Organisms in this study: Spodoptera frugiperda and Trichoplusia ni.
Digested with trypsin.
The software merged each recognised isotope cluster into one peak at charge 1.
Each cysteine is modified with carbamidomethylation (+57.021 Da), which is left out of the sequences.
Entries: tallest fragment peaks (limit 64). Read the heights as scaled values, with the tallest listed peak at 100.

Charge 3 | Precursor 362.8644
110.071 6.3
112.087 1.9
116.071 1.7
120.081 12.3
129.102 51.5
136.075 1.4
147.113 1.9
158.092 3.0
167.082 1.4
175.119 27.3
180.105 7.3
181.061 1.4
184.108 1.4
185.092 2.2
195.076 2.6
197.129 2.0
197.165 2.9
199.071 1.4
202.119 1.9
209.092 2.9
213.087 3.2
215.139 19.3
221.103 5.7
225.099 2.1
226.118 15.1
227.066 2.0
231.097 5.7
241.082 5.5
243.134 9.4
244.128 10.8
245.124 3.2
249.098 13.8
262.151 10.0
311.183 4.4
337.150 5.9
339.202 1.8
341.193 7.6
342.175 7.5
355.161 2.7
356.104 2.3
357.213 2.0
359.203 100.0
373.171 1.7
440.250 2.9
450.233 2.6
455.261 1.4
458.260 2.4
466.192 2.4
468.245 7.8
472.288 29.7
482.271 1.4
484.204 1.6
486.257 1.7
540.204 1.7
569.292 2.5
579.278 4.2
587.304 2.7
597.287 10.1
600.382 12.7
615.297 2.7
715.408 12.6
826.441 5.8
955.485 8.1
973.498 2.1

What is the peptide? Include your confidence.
{"LEEDKLPSR": 0.99}

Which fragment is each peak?
175.119 y(1); 262.151 y(2); 359.203 y(3); 180.105 y(3) 2+; 472.288 y(4); 600.382 y(5); 715.408 y(6); 973.498 y(8); 243.134 b(2); 615.297 b(5); 158.092 y(1)-NH3; 245.124 y(2)-NH3; 341.193 y(3)-H2O; 342.175 y(3)-NH3; 455.261 y(4)-NH3; 826.441 y(7)-H2O; 955.485 y(8)-H2O; 597.287 b(5)-H2O; 215.139 a(2); 587.304 a(5); 167.082 internal PS-H2O; 185.092 internal PS; 244.128 internal DK; 355.161 internal EDK-H2O; 357.213 internal DKL; 373.171 internal EDK; 486.257 internal EDKL; 112.087 imm(R-NH3)

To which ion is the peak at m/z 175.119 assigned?
The signal at m/z 175.119 is annotated y(1): the last residue (R), charge 1+.

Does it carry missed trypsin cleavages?
missed=1; after K5.

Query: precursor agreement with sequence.
m/z (calc) = 362.8645; error = -0.3 ppm.